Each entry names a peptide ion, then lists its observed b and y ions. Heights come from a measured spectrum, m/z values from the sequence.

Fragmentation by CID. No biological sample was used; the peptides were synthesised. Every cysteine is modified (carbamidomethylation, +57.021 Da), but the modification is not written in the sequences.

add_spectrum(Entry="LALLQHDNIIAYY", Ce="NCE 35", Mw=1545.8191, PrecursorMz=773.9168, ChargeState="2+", mz_values=[683.380, 1202.689, 601.848, 1131.652, 1018.568, 345.145, 566.330, 416.182, 529.266, 509.788, 756.393, 905.484, 625.314, 681.856, 1008.479, 1136.537, 642.350, 1365.753], intensity_values=[100, 64, 61, 56, 32, 27, 13, 12, 11, 8, 4, 4, 3, 2, 2, 2, 1, 1], ion=["b(12)^2+", "b(11)", "b(11)^2+", "b(10)", "b(9)", "y(2)", "b(10)^2+", "y(3)", "y(4)", "b(9)^2+", "y(6)", "b(8)", "y(10)^2+", "y(11)^2+", "y(8)", "y(9)", "y(5)", "b(12)"])

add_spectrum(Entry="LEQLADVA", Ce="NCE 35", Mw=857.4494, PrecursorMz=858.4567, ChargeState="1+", mz_values=[769.409, 670.341, 555.314, 616.330, 371.193, 484.277], intensity_values=[100, 12, 5, 3, 2, 2], ion=["b(7)", "b(6)", "b(5)", "y(6)", "b(3)", "b(4)"])

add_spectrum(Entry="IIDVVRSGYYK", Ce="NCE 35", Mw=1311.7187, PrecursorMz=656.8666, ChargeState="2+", mz_values=[1086.558, 486.269, 543.783, 600.325, 1003.557, 1166.620, 872.462, 773.394, 342.202, 617.293, 971.531, 310.176, 696.440, 840.494, 227.175, 441.271, 473.239, 583.814, 530.261, 783.472, 1199.642, 436.735, 540.339, 502.282, 420.751], intensity_values=[100, 64, 63, 57, 47, 46, 42, 27, 25, 20, 19, 18, 16, 11, 10, 7, 6, 5, 4, 4, 4, 3, 3, 2, 1], ion=["y(9)", "y(8)^2+", "y(9)^2+", "y(10)^2+", "b(9)", "b(10)", "y(7)", "y(6)", "b(3)", "y(5)", "y(8)", "y(2)", "b(6)", "b(8)", "b(2)", "b(4)", "y(3)", "b(10)^2+", "y(4)", "b(7)", "y(10)", "y(7)^2+", "b(5)", "b(9)^2+", "b(8)^2+"])

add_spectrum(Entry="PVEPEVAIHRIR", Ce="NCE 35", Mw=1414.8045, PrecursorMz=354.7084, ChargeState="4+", mz_values=[383.246, 432.780, 288.856, 552.266, 326.171, 347.727, 255.833, 423.224, 291.185, 440.258, 651.335, 497.301, 197.128, 376.877], intensity_values=[100, 42, 21, 21, 10, 10, 9, 8, 4, 3, 3, 2, 1, 1], ion=["y(6)^2+", "y(7)^2+", "y(7)^3+", "b(5)", "b(3)", "y(5)^2+", "y(6)^3+", "b(4)", "y(4)^2+", "y(11)^3+", "b(6)", "y(8)^2+", "b(2)", "b(10)^3+"])

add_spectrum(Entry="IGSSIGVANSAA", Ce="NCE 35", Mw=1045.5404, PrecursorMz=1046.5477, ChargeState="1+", mz_values=[957.500, 886.463, 589.294, 614.351, 685.388, 702.378, 799.431, 789.410, 876.442, 532.273, 933.464, 515.282, 362.167, 433.204, 458.261], intensity_values=[100, 66, 45, 36, 33, 33, 30, 21, 21, 8, 7, 3, 1, 1, 1], ion=["b(11)", "b(10)", "y(7)", "b(7)", "b(8)", "y(8)", "b(9)", "y(9)", "y(10)", "y(6)", "y(11)", "b(6)", "y(4)", "y(5)", "b(5)"])

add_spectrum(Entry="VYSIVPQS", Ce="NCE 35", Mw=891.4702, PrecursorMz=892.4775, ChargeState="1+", mz_values=[331.161, 562.324, 430.230, 787.435, 463.255, 630.346, 543.314, 659.376], intensity_values=[100, 39, 9, 9, 8, 5, 3, 2], ion=["y(3)", "b(5)", "y(4)", "b(7)", "b(4)", "y(6)", "y(5)", "b(6)"])

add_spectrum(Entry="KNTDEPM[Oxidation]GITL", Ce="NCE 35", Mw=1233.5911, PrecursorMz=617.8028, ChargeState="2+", mz_values=[1002.456, 552.255, 647.343, 233.150, 588.262, 501.732, 459.220, 832.351, 776.386, 889.372, 403.255, 445.190, 1103.504, 344.193, 891.413, 992.461], intensity_values=[100, 67, 39, 38, 38, 20, 8, 8, 4, 4, 2, 2, 2, 1, 1, 1], ion=["b(9)", "b(10)^2+", "y(6)", "y(2)", "b(5)", "b(9)^2+", "b(4)", "b(7)", "y(7)", "b(8)", "y(4)", "b(8)^2+", "b(10)", "b(3)", "y(8)", "y(9)"])

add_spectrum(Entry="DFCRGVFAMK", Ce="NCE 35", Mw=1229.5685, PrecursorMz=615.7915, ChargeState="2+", mz_values=[558.278, 953.430, 1084.470, 882.393, 496.259, 735.324, 477.219, 278.153, 349.190, 484.744, 652.349, 441.700, 579.234, 542.739, 595.327, 808.450, 968.480], intensity_values=[100, 36, 34, 14, 13, 13, 11, 8, 7, 6, 5, 4, 4, 2, 2, 2, 2], ion=["y(9)^2+", "b(8)", "b(9)", "b(7)", "y(4)", "b(6)", "b(8)^2+", "y(2)", "y(3)", "y(8)^2+", "y(6)", "b(7)^2+", "b(4)", "b(9)^2+", "y(5)", "y(7)", "y(8)"])

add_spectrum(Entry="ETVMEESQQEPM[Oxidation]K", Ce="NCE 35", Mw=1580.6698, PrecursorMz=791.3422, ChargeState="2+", mz_values=[391.201, 1191.483, 863.393, 992.435, 520.244, 1121.478, 1062.441, 648.302, 676.297, 776.361, 1252.518, 626.763, 719.292, 934.382, 294.148, 590.249, 1435.572, 330.166], intensity_values=[100, 86, 62, 52, 43, 43, 38, 33, 24, 24, 24, 14, 14, 14, 10, 10, 10, 5], ion=["y(3)", "b(10)", "y(7)", "y(8)", "y(4)", "y(9)", "b(9)", "y(5)", "y(11)^2+", "y(6)", "y(10)", "y(10)^2+", "b(6)", "b(8)", "y(2)", "b(5)", "b(12)", "b(3)"])

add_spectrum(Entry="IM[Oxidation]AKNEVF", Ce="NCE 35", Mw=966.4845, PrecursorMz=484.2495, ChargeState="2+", mz_values=[401.710, 802.413, 707.372, 166.086, 703.344, 261.127, 352.176, 265.155, 394.197, 854.408, 332.164, 636.335, 427.707, 460.259, 574.302], intensity_values=[100, 58, 27, 24, 15, 11, 7, 4, 4, 4, 3, 3, 2, 2, 1], ion=["b(7)^2+", "b(7)", "y(6)", "y(1)", "b(6)", "b(2)", "b(6)^2+", "y(2)", "y(3)", "y(7)", "b(3)", "y(5)", "y(7)^2+", "b(4)", "b(5)"])

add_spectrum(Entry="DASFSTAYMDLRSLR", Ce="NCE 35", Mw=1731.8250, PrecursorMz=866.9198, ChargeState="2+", mz_values=[809.406, 644.420, 773.888, 1558.721, 375.235, 843.352, 613.322, 656.838, 730.372, 759.447, 1089.419, 1358.604, 609.251, 680.289, 974.392, 1053.551, 288.203, 562.798, 890.488], intensity_values=[100, 42, 7, 5, 4, 4, 3, 3, 3, 3, 3, 3, 2, 2, 2, 2, 1, 1, 1], ion=["y(14)^2+", "y(5)", "y(13)^2+", "b(14)", "y(3)", "b(8)", "y(10)^2+", "y(11)^2+", "y(12)^2+", "y(6)", "b(10)", "b(12)", "b(6)", "b(7)", "b(9)", "y(8)", "y(2)", "y(9)^2+", "y(7)"])

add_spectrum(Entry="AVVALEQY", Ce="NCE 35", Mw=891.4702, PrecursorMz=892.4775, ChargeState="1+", mz_values=[711.404, 583.345, 454.302, 722.372, 623.304, 341.218, 439.182, 552.266, 310.140, 270.181], intensity_values=[100, 86, 37, 21, 19, 11, 9, 9, 6, 3], ion=["b(7)", "b(6)", "b(5)", "y(6)", "y(5)", "b(4)", "y(3)", "y(4)", "y(2)", "b(3)"])

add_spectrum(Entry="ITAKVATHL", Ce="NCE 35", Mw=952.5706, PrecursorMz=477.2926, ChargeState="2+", mz_values=[420.751, 411.745, 739.446, 370.208, 540.314, 441.246, 668.409, 215.139, 685.424, 269.161, 840.494, 513.340, 822.483, 584.377, 334.708, 414.271, 286.176], intensity_values=[100, 63, 31, 29, 27, 16, 13, 11, 11, 10, 8, 7, 6, 5, 4, 3, 1], ion=["y(8)^2+", "b(8)^2+", "y(7)", "y(3)", "y(5)", "y(4)", "y(6)", "b(2)", "b(7)", "y(2)", "y(8)", "b(5)", "b(8)", "b(6)", "y(6)^2+", "b(4)", "b(3)"])